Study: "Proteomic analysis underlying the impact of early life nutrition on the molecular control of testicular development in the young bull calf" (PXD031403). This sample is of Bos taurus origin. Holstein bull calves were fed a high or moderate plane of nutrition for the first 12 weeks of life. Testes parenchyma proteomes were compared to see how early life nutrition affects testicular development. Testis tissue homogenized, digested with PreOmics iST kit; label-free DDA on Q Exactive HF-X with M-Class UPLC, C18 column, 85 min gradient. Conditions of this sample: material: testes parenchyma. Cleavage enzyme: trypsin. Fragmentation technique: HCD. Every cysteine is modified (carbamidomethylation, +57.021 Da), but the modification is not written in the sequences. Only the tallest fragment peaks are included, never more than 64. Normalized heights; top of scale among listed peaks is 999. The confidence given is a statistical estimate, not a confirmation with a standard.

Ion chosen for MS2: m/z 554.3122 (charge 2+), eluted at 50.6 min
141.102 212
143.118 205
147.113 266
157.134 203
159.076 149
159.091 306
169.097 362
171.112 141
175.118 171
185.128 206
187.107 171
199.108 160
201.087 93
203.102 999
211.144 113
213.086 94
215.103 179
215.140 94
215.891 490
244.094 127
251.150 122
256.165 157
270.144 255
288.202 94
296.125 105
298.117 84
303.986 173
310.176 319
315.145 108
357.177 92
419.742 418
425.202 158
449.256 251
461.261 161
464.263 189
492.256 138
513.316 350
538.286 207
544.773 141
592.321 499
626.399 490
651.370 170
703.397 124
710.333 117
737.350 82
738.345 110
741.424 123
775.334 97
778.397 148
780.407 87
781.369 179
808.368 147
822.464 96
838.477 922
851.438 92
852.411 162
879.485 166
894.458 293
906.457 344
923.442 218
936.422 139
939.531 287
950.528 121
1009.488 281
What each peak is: 141.10 -> a2, 169.10 -> b2, 175.12 -> y1, 270.14 -> b3, 419.74 -> y7^2, 461.26 -> y8-18^2, 513.32 -> y4, 626.40 -> y5, 741.42 -> y6, 838.48 -> y7, 939.53 -> y8
Top candidate: APTPDLPIQR [confident]
Formula: C49H82N14O15
Cleavages seen: 6 of 9
From protein: Immunoglobulin superfamily DCC subclass member 4 (IGDCC4, F1MGX7)
Location: 739-748
Taxon: Bos taurus
Neutral mass: 1106.610 Da
Stretches of unproven order: A1-P2, P7-Q9